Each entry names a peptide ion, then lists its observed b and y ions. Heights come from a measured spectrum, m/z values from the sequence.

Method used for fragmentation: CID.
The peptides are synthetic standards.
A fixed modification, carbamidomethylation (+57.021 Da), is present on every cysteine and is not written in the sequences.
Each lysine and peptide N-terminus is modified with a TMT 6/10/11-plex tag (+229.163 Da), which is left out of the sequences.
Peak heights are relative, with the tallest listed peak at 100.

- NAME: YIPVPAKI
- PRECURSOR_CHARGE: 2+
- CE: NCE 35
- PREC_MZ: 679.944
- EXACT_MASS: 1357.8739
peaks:
- 393.234 | 53 "b(1)"
- 489.360 | 4 "y(2)"
- 506.318 | 72 "b(2)"
- 560.397 | 2 "y(3)"
- 603.370 | 4 "b(3)"
- 614.397 | 22 "b(7)++"
- 657.450 | 48 "y(4)"
- 702.439 | 14 "b(4)"
- 756.518 | 3 "y(5)"
- 853.571 | 100 "y(6)"
- 870.529 | 2 "b(6)"
- 966.655 | 14 "y(7)"
END

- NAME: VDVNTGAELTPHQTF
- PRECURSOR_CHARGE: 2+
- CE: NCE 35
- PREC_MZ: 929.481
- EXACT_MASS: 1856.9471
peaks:
- 329.239 | 2 "b(1)"
- 395.193 | 4 "y(3)"
- 444.266 | 10 "b(2)"
- 532.251 | 9 "y(4)"
- 543.334 | 5 "b(3)"
- 629.304 | 42 "y(5)"
- 657.377 | 6 "b(4)"
- 658.318 | 1 "y(12)++"
- 730.352 | 7 "y(6)"
- 732.388 | 26 "b(12)++"
- 758.425 | 6 "b(5)"
- 765.365 | 1 "y(14)++"
- 796.418 | 65 "b(13)++"
- 815.446 | 7 "b(6)"
- 843.436 | 4 "y(7)"
- 846.941 | 42 "b(14)++"
- 886.483 | 12 "b(7)"
- 972.479 | 3 "y(8)"
- 1015.526 | 25 "b(8)"
- 1100.537 | 3 "y(10)"
- 1128.610 | 34 "b(9)"
- 1201.585 | 5 "y(11)"
- 1229.657 | 100 "b(10)"
- 1315.628 | 3 "y(12)"
- 1326.710 | 2 "b(11)"
- 1414.696 | 5 "y(13)"
- 1463.769 | 6 "b(12)"
- 1529.723 | 2 "y(14)"
END

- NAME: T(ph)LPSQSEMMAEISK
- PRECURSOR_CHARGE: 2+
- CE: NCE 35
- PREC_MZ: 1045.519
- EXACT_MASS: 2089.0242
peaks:
- 376.276 | 10 "y(1)"
- 411.184 | 14 "b(1)"
- 463.308 | 14 "y(2)"
- 524.268 | 9 "b(2)"
- 576.392 | 18 "y(3)"
- 621.321 | 1 "b(3)"
- 705.434 | 11 "y(4)"
- 708.353 | 1 "b(4)"
- 776.472 | 16 "y(5)"
- 783.889 | 5 "y(12)++"
- 836.412 | 6 "b(5)"
- 840.431 | 2 "y(13)++"
- 907.512 | 14 "y(6)"
- 923.444 | 2 "b(6)"
- 1038.552 | 3 "y(7)"
- 1167.595 | 8 "y(8)"
- 1183.527 | 4 "b(8)"
- 1254.627 | 16 "y(9)"
- 1314.567 | 4 "b(9)"
- 1382.686 | 3 "y(10)"
- 1385.604 | 5 "b(10)"
- 1469.718 | 4 "y(11)"
- 1514.647 | 7 "b(11)"
- 1566.771 | 100 "y(12)"
- 1627.731 | 5 "b(12)"
- 1679.855 | 31 "y(13)"
- 1714.763 | 1 "b(13)"
END

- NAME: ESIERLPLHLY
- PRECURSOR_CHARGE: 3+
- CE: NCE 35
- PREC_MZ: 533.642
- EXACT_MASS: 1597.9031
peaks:
- 182.081 | 2 "y(1)"
- 295.165 | 7 "y(2)"
- 422.740 | 2 "b(5)++"
- 432.224 | 2 "y(3)"
- 479.282 | 20 "b(6)++"
- 584.350 | 68 "b(8)++"
- 652.880 | 100 "b(9)++"
- 688.371 | 1 "b(4)"
- 709.422 | 5 "b(10)++"
END

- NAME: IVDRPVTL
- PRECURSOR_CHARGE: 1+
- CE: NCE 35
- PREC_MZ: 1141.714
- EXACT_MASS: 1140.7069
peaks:
- 343.254 | 6 "b(1)"
- 429.271 | 1 "y(4)"
- 442.323 | 9 "b(2)"
- 557.350 | 48 "b(3)"
- 585.372 | 100 "y(5)"
- 700.399 | 4 "y(6)"
- 713.451 | 43 "b(4)"
- 799.467 | 3 "y(7)"
- 909.572 | 7 "b(6)"
- 1010.620 | 16 "b(7)"
END